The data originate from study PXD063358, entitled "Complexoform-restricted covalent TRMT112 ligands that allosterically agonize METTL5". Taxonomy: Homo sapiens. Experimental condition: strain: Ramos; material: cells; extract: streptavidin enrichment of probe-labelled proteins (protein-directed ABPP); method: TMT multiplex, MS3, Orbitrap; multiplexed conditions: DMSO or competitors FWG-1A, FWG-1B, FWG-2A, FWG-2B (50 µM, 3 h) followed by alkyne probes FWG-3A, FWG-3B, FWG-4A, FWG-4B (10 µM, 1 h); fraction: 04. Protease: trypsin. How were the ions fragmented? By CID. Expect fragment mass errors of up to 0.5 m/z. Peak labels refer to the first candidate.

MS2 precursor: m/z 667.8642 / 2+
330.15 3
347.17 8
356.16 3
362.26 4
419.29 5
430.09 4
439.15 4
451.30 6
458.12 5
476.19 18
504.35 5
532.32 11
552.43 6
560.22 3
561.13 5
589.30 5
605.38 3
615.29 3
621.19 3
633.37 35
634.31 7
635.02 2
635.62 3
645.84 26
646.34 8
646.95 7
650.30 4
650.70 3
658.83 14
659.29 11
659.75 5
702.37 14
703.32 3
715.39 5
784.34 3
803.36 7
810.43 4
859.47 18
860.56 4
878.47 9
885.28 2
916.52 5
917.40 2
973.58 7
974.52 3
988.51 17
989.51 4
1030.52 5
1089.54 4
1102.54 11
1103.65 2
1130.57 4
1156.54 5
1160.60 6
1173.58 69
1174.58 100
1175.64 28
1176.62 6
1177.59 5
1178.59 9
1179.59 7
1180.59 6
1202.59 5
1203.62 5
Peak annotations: y3-NH3 330.15, y3 347.17, b1 362.26, b2 419.29, y4 476.19, a3 504.35, b3 532.32, b4-H2O 615.29, b4 633.37, b4 iso1 634.31, precursor-H2O++ 658.83, y6 702.37, y6 iso1 703.32, y7 803.36, b6 859.47, b6 iso1 860.56, y8 916.52, y8 iso1 917.40, y9 973.58, y9 iso1 974.52, b7 988.51, b7 iso1 989.51, b8 1089.54, b9 1160.60
Call: [+304.2071]-GGLTPEETAR
Probability correct: 99%
Mass error: -1.8 ppm
Matched intensity: 34%
Bonds covered: 8 of 9
Protein: Octanoyl-[acyl-carrier-protein]:protein N-octanoyltransferase LIPT2, mitochondrial (LIPT2, A6NK58)
Neutral mass: 1333.714 Da
Order taken from the database: P5-E6